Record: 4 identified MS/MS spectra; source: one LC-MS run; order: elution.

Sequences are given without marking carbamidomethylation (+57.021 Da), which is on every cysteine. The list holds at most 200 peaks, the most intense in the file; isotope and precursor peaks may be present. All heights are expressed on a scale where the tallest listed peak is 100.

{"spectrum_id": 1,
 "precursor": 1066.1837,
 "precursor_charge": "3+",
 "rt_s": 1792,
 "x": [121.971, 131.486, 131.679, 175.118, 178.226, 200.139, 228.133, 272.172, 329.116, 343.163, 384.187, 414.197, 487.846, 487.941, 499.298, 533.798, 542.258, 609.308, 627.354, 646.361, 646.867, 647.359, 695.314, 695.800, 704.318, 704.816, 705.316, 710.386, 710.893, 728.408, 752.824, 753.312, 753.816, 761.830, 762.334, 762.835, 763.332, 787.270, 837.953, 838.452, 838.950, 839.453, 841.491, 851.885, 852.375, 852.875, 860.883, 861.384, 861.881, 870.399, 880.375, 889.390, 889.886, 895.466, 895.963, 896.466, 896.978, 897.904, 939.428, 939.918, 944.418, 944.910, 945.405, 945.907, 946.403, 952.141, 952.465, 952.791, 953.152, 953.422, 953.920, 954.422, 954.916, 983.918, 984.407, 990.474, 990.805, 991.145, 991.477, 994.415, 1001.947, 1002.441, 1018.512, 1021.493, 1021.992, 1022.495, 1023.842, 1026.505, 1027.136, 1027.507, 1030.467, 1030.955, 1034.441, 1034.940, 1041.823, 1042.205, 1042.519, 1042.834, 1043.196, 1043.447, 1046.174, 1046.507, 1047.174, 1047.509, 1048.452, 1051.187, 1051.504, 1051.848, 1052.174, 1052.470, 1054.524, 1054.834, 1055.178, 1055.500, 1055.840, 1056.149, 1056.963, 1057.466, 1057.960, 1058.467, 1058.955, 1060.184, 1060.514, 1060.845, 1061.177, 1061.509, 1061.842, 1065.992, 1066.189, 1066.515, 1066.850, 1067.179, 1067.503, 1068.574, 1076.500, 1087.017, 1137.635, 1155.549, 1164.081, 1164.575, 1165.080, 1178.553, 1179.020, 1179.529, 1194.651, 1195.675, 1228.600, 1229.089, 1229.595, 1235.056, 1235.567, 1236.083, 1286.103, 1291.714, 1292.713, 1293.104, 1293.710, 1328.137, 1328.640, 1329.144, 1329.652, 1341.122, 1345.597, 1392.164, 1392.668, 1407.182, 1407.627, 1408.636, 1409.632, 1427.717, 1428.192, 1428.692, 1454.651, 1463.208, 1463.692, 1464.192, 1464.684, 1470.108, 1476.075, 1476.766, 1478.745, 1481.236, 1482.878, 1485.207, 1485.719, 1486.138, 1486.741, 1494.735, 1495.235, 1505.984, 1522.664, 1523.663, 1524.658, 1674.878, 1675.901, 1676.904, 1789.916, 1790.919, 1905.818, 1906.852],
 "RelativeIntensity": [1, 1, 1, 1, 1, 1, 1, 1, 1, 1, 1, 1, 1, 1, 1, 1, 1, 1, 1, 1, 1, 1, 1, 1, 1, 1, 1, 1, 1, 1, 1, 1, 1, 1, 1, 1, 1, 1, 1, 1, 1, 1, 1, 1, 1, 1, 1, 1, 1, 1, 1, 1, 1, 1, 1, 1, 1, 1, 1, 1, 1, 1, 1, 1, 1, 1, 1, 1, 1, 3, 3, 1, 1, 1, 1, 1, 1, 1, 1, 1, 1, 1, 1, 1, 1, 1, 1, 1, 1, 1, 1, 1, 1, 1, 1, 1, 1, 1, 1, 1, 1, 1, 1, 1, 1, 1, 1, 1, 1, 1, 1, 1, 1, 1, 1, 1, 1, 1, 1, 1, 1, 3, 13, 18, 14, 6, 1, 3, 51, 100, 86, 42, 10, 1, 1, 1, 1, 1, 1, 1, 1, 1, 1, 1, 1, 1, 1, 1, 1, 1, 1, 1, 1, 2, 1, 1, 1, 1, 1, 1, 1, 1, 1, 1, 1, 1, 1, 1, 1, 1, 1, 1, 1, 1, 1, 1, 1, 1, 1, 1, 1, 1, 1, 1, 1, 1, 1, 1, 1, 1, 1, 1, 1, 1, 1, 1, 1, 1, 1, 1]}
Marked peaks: y(1) +R (175.12); y(2) +P (272.17); y(4) +NI (499.30); y(5) +Q (627.35); y(6) +T (728.41); y(7) +L (841.49); y(9)^2+ +PQ (533.80); y(10) +A (1137.64); y(11) +G (1194.65); y(12) +P (1291.71); y(12)^2+ (646.36); y(13)^2+ +Q (710.39); y(16) +PTG (1674.88); y(16)^2+ (837.95); y(17) +D (1789.92); y(17)^2+ (895.47); y(21)^2+ (1164.08); y(22)^2+ +E (1228.60); y(24)^2+ +AQ (1328.14); y(25)^2+ +Q (1392.16); y(26)^3+ +A (952.14); y(27)^2+ +D (1485.21); y(27)^3+ (990.47); b(2) +QV (228.13); b(3) +D (343.16); b(4) +A (414.20); b(5) +Q (542.26); b(8) +AQE (870.40); b(9) +R (1026.51); b(10) +E (1155.55); b(12) +HD (1407.63); b(12)^2+ (704.32); b(13) +D (1522.66); b(13)^2+ (761.83); b(15)^2+ +PT (860.88); b(16)^2+ +G (889.39); b(17) +Q (1905.82); b(17)^2+ (953.42); b(18)^2+ +P (1001.95); b(19)^2+ +G (1030.47); b(27)^2+ (1463.21); b(12)-H2O^2+ (695.31); b(12)-NH3^2+ (695.80); b(13)-H2O^2+ (752.82); b(13)-NH3^2+ (753.31); b(15)-H2O^2+ (851.89); b(17)-H2O^2+ (944.42); b(17)-NH3^2+ (944.91); b(20)-H2O^2+ (1056.96); b(20)-NH3^2+ (1057.47); b(25)-NH3^2+ (1341.12); a(2) (200.14); prec-H2O^3+ (1060.18); prec-NH3^3+ (1060.51); prec^3+ (1066.19); internal PTGQ (384.19); y(12)^2+ 13C (646.87); b(12)^2+ 13C (704.82); b(12)^2+ 13C2 (705.32); y(13)^2+ 13C (710.89); b(13)-NH3^2+ 13C (753.82); b(13)^2+ 13C (762.33); b(13)^2+ 13C2 (762.84); b(13)^2+ 13C3 (763.33); y(16)^2+ 13C (838.45); y(16)^2+ 13C2 (838.95); y(16)^2+ 13C3 (839.45); b(15)^2+ 13C (861.38); b(15)^2+ 13C2 (861.88); b(16)^2+ 13C (889.89); y(17)^2+ 13C (895.96); y(17)^2+ 13C2 (896.47); b(17)-NH3^2+ 13C (945.41); b(17)-NH3^2+ 13C2 (945.91); b(17)-NH3^2+ 13C3 (946.40); b(17)^2+ 13C (953.92); b(17)^2+ 13C2 (954.42); b(17)^2+ 13C3 (954.92); y(27)^3+ 13C (990.81); y(27)^3+ 13C2 (991.15); y(27)^3+ 13C3 (991.48); b(18)^2+ 13C (1002.44); b(9) 13C (1027.51); b(20)-NH3^2+ 13C (1057.96); b(20)-NH3^2+ 13C2 (1058.47); prec-NH3^3+ 13C (1060.85); prec-NH3^3+ 13C2 (1061.18); prec-NH3^3+ 13C3 (1061.51); prec^3+ 13C (1066.52); prec^3+ 13C2 (1066.85); prec^3+ 13C3 (1067.18); y(21)^2+ 13C (1164.58); y(21)^2+ 13C2 (1165.08); y(12) 13C (1292.71); y(12) 13C2 (1293.71); y(24)^2+ 13C (1328.64); y(24)^2+ 13C2 (1329.14); y(24)^2+ 13C3 (1329.65); y(25)^2+ 13C (1392.67); b(12) 13C (1408.64); b(12) 13C2 (1409.63); y(27)^2+ 13C (1485.72); b(13) 13C (1523.66); b(13) 13C2 (1524.66); y(17) 13C (1790.92)
Sequences that fit: {"QVDAQAQEREHDDPTGQPGAPQLTQNIPR": "90%"}
Chemical formula: C132H210N44O49; Calculated mass: 3195.5293 Da; Observed mass: 3195.529 Da; Order taken from the database: Q1-V2, A6-Q7, H11-D12, P14-T15, P21-Q22, N26-I27

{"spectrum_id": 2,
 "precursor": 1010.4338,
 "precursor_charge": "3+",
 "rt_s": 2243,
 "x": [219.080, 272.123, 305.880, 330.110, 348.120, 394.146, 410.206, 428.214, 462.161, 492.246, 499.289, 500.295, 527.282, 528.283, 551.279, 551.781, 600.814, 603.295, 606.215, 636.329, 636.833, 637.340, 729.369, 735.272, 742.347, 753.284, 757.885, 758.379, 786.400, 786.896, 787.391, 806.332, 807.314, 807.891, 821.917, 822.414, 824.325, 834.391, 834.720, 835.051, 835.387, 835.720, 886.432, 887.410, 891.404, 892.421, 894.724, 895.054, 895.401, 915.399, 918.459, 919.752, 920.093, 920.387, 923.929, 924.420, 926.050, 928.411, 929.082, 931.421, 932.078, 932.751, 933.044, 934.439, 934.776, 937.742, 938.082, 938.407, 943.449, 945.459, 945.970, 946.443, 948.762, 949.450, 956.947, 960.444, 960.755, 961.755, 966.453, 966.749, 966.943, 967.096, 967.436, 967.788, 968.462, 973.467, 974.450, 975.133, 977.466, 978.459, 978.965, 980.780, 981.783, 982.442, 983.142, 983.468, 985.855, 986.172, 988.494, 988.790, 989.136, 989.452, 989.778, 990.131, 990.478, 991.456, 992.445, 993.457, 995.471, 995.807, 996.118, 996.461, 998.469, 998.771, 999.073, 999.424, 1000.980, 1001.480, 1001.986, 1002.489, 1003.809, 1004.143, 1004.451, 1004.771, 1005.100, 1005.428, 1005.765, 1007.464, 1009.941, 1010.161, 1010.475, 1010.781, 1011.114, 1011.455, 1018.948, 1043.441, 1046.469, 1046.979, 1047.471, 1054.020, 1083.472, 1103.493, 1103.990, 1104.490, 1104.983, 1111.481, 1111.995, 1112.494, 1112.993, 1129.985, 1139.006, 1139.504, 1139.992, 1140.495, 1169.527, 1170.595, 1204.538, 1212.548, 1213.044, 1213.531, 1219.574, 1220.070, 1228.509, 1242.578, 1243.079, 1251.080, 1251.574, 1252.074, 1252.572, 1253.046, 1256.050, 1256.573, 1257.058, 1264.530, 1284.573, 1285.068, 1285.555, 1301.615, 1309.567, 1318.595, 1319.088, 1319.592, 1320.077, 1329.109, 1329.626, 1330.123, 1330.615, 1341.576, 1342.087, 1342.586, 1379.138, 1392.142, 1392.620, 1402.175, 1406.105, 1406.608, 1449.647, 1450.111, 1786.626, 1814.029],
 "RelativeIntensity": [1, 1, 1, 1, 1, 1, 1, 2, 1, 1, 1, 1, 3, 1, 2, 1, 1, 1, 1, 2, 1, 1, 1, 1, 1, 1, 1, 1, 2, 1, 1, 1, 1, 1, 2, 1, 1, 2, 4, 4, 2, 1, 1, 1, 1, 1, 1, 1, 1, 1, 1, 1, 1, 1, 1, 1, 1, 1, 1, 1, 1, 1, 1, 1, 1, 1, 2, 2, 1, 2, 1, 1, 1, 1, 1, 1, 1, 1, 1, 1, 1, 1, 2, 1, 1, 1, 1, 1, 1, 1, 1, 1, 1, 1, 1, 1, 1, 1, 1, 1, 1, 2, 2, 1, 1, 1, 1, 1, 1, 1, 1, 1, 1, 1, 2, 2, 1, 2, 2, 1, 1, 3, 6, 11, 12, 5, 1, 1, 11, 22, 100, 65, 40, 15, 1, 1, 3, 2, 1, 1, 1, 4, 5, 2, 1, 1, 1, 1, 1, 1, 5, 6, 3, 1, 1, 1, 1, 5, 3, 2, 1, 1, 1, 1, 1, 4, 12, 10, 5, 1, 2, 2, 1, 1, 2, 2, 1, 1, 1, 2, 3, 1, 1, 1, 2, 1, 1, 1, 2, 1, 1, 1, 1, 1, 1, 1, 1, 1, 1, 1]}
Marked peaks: y(10) (945.46); y(11)^2+ +R (551.28); y(12)^2+ +V (600.81); y(13)^2+ +A (636.33); y(14)^2+ +W (729.37); y(15)^2+ +G (757.89); y(16)^2+ +G (786.40); y(17)^2+ +A (821.92); y(18)^2+ +E (886.43); y(19)^2+ +C (966.45); y(20)^2+ +C (1046.47); y(21)^2+ +N (1103.49); y(22)^2+ +A (1139.01); y(23)^2+ +F (1212.55); y(24)^2+ +S (1256.05); y(25)^2+ +G (1284.57); y(26)^2+ +N (1341.58); y(26)^3+ (894.72); y(27)^2+ +E (1406.11); y(27)^3+ (937.74); y(28)^2+ +S (1449.65); y(28)^3+ (966.75); b(2) +MS (219.08); b(3) +E (348.12); b(4) +N (462.16); b(6) +GS (606.22); b(7) +F (753.28); b(8) +A (824.33); y(10)-NH3 (928.41); y(22)-H2O^2+ (1129.99); b(3)-H2O (330.11); b(7)-H2O (735.27); b(8)-NH3 (807.31); prec-NH3^3+ (1004.77); y(11)^2+ 13C (551.78); y(13)^2+ 13C (636.83); y(13)^2+ 13C2 (637.34); y(16)^2+ 13C (786.90); y(16)^2+ 13C2 (787.39); y(17)^2+ 13C (822.41); y(26)^3+ 13C (895.05); y(27)^3+ 13C (938.08); prec-NH3^3+ 13C (1005.10); prec-NH3^3+ 13C2 (1005.43); prec-NH3^3+ 13C3 (1005.77); y(20)^2+ 13C (1046.98); y(21)^2+ 13C (1103.99); y(21)^2+ 13C2 (1104.49); y(21)^2+ 13C3 (1104.98); y(22)^2+ 13C (1139.50); y(23)^2+ 13C (1213.04); y(25)^2+ 13C (1285.07); y(26)^2+ 13C (1342.09); y(26)^2+ 13C2 (1342.59); y(27)^2+ 13C (1406.61)
Sequences that fit: {"MSENGSFANCCEAGGWAVRPGWSGAGSAR": "99%"}
Chemical formula: C125H185N41O42S3; Calculated mass: 3028.2763 Da; Observed mass: 3028.280 Da; Order taken from the database: P20-R29

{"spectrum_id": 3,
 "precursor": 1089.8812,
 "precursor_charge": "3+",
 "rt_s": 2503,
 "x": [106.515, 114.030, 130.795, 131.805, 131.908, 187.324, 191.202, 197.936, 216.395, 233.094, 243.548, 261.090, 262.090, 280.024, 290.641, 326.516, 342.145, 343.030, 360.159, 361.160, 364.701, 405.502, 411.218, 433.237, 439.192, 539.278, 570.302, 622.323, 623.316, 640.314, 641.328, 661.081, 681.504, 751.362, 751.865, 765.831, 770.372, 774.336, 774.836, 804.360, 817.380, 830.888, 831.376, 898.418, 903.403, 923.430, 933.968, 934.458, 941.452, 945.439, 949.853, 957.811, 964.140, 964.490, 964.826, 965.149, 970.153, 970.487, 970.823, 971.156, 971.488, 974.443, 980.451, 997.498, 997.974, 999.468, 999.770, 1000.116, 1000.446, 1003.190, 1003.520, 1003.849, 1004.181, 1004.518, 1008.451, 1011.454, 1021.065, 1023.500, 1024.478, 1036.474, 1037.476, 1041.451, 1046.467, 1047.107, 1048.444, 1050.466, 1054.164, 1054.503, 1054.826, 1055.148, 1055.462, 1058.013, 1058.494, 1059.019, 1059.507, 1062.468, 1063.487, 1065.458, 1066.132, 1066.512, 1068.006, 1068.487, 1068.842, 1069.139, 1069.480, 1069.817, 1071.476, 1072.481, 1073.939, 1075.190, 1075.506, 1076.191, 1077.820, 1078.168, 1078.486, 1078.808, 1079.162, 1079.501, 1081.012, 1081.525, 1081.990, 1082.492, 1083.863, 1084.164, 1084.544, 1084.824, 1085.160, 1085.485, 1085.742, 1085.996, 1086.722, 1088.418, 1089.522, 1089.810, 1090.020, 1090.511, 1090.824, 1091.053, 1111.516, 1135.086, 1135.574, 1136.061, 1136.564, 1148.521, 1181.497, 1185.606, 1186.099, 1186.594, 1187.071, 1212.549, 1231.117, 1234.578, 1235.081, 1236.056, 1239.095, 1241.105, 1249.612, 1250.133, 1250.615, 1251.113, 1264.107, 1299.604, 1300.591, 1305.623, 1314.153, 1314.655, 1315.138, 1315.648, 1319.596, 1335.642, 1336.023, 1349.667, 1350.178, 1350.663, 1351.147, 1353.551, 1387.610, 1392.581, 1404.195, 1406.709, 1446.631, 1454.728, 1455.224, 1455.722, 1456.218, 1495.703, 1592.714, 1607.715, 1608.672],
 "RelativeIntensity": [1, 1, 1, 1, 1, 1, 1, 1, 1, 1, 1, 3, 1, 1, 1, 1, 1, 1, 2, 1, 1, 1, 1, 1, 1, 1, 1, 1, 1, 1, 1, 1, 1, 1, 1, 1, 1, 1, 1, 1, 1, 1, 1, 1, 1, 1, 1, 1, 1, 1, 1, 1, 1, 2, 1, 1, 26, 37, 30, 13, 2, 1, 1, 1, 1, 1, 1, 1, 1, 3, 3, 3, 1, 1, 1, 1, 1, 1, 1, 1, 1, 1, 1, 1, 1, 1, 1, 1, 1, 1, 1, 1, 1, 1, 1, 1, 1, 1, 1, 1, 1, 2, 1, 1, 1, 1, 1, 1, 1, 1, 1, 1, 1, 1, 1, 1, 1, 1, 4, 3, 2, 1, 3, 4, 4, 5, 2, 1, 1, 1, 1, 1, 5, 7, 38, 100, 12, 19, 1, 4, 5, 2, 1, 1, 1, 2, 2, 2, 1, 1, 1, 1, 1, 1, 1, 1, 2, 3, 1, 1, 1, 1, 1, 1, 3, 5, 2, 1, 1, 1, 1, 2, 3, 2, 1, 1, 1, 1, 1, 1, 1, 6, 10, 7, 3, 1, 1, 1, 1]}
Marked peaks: y(4) (433.24); y(9) (1050.47); y(13)^2+ (751.36); y(20)^2+ (1135.09); y(21)^2+ +T (1185.61); y(22)^2+ +Q (1249.61); y(23)^2+ +E (1314.15); y(24)^2+ +A (1349.67); y(26)^2+ +PL (1454.73); y(26)^3+ (970.15); b(2) +EM (261.09); b(3) +V (360.16); b(5) +PL (570.30); b(6) +A (641.33); b(7) +E (770.37); b(8) +Q (898.42); b(9) +T (999.47); y(22)-NH3^2+ (1241.11); y(23)-NH3^2+ (1305.62); b(3)-H2O (342.15); b(4)-H2O (439.19); b(6)-H2O (623.32); b(13)-NH3 (1406.71); a(2) (233.09); a(9) (971.49); prec-H2O^3+ (1083.86); internal PLAEQ (539.28); b(3) 13C (361.16); y(26)^3+ 13C (970.49); y(26)^3+ 13C2 (970.82); y(26)^3+ 13C3 (971.16); y(21)^2+ 13C (1186.10); y(21)^2+ 13C2 (1186.59); y(23)^2+ 13C (1314.66); y(24)^2+ 13C (1350.18); y(26)^2+ 13C (1455.22); y(26)^2+ 13C2 (1455.72); y(26)^2+ 13C3 (1456.22)
Sequences that fit: {"EMVPLAEQTPLTLQSQPKEPQLTCDSAQK": "90%"}
Chemical formula: C139H231N37O49S2; Calculated mass: 3266.6163 Da; Observed mass: 3266.622 Da; Order taken from the database: E1-M2, P4-L5, P10-Q16, P17-P20, Q21-D25, S26-K29

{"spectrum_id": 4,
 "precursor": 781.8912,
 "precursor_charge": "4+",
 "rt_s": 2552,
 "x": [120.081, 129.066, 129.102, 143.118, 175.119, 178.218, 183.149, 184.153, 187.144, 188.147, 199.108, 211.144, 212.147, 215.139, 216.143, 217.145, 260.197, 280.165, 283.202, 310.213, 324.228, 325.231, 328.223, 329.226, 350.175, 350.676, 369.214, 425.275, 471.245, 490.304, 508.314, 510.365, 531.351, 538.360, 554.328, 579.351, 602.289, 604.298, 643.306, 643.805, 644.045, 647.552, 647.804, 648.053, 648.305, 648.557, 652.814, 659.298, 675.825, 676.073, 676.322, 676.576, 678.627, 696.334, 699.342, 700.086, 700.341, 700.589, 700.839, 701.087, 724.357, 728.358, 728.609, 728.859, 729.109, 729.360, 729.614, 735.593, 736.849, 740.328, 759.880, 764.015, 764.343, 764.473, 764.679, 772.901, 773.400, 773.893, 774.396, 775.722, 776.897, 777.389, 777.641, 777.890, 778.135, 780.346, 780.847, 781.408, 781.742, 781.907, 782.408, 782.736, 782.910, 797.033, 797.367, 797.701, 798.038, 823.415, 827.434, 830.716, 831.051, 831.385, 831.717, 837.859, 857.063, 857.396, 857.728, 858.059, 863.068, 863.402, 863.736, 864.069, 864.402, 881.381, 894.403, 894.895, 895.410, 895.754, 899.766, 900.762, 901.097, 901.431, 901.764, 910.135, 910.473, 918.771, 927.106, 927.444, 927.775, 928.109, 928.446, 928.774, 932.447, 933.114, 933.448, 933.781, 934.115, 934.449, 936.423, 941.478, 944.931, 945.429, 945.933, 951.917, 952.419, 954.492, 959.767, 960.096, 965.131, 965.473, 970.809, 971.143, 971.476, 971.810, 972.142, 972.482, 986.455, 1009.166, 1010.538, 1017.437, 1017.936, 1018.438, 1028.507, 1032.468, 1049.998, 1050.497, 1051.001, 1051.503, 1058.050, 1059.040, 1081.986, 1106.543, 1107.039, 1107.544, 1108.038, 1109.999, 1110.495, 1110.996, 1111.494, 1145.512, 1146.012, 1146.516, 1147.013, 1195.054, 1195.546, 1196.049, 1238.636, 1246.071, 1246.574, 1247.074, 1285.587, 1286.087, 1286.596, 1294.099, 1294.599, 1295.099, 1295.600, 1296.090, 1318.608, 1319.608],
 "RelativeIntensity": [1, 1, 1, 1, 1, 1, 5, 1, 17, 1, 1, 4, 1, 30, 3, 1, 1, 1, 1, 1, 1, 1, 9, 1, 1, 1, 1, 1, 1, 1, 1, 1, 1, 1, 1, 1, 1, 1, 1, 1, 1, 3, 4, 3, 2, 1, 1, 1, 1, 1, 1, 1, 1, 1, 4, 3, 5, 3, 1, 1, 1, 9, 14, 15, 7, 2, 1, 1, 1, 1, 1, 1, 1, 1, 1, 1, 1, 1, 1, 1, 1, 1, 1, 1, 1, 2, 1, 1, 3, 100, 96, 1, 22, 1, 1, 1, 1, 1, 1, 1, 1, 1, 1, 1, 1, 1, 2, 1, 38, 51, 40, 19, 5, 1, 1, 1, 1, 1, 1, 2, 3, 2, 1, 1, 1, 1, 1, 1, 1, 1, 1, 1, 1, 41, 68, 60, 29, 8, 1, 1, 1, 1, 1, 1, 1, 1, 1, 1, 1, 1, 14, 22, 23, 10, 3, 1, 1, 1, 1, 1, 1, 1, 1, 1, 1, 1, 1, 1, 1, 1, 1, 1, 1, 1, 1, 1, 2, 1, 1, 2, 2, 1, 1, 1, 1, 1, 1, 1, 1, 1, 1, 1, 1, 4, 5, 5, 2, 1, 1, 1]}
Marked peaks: y(1) +R (175.12); y(5) (602.29); y(6) +P (699.34); y(6)^2+ (350.18); y(7) +K (827.43); y(8) +N (941.48); y(8)^2+ (471.25); y(11)^2+ +CSE (659.30); y(14)^2+ +DQN (837.86); y(15)^2+ +L (894.40); y(16)^2+ +D (951.92); y(17)^2+ +M (1017.44); y(17)^3+ (678.63); y(19)^2+ +GK (1110.00); y(19)^3+ (740.33); y(20)^2+ +A (1145.51); y(20)^3+ (764.02); y(21)^2+ +V (1195.05); y(21)^3+ (797.03); y(22)^3+ +T (830.72); y(23)^2+ +P (1294.10); y(23)^3+ (863.07); y(24)^3+ +I (900.76); y(25)^3+ +P (933.11); y(25)^4+ (700.09); y(26)^3+ +L (970.81); y(26)^4+ (728.36); b(2) +TL (215.14); b(3) +L (328.22); b(4) +P (425.28); b(5) +I (538.36); y(23)-NH3^2+ (1285.59); b(3)-H2O (310.21); a(2) (187.14); a(5) (510.37); prec-H2O^4+ (777.39); prec-NH3^4+ (777.64); internal AG (129.07); internal LP-CO (183.15); internal PT (199.11); internal LP (211.14); internal LLP (324.23); internal PTVA (369.21); internal PIPTV (508.31); internal PTVAGK (554.33); internal PIPTVA (579.35); internal LP-CO 13C (184.15); a(2) 13C (188.15); internal LP 13C (212.15); b(2) 13C (216.14); b(2) 13C2 (217.15); internal LLP 13C (325.23); b(3) 13C (329.23); y(6)^2+ 13C (350.68); y(25)^4+ 13C (700.34); y(25)^4+ 13C2 (700.59); y(25)^4+ 13C3 (700.84); y(26)^4+ 13C (728.61); y(26)^4+ 13C2 (728.86); y(26)^4+ 13C3 (729.11); y(20)^3+ 13C (764.34); y(20)^3+ 13C2 (764.68); prec-NH3^4+ 13C (777.89); prec-NH3^4+ 13C2 (778.14); y(21)^3+ 13C (797.37); y(21)^3+ 13C2 (797.70); y(21)^3+ 13C3 (798.04); y(22)^3+ 13C (831.05); y(22)^3+ 13C2 (831.39); y(22)^3+ 13C3 (831.72); y(23)^3+ 13C (863.40); y(23)^3+ 13C2 (863.74); y(23)^3+ 13C3 (864.07); y(24)^3+ 13C (901.10); y(24)^3+ 13C2 (901.43); y(24)^3+ 13C3 (901.76); y(25)^3+ 13C (933.45); y(25)^3+ 13C2 (933.78); y(25)^3+ 13C3 (934.12); y(16)^2+ 13C (952.42); y(26)^3+ 13C (971.14); y(26)^3+ 13C2 (971.48); y(26)^3+ 13C3 (971.81); y(17)^2+ 13C (1017.94); y(17)^2+ 13C2 (1018.44); y(19)^2+ 13C (1110.50); y(19)^2+ 13C2 (1111.00); y(19)^2+ 13C3 (1111.49); y(20)^2+ 13C (1146.01); y(20)^2+ 13C2 (1146.52); y(20)^2+ 13C3 (1147.01); y(21)^2+ 13C (1195.55); y(21)^2+ 13C2 (1196.05); y(23)-NH3^2+ 13C (1286.09); y(23)-NH3^2+ 13C2 (1286.60); y(23)^2+ 13C (1294.60); y(23)^2+ 13C2 (1295.10); y(23)^2+ 13C3 (1295.60)
Sequences that fit: {"TLLPIPTVAGKMDLDQNCSENKPPSNER": "90%"}
Chemical formula: C131H218N38O46S2; Calculated mass: 3123.5329 Da; Observed mass: 3123.536 Da; Order taken from the database: T1-L2, G10-K11, D15-N17, C18-E20, P24-E27

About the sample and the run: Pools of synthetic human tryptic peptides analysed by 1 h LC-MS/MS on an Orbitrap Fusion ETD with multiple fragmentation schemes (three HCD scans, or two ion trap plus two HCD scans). Sample conditions: run type: standard. Fragmented using HCD. These are synthetic peptides, not a digest.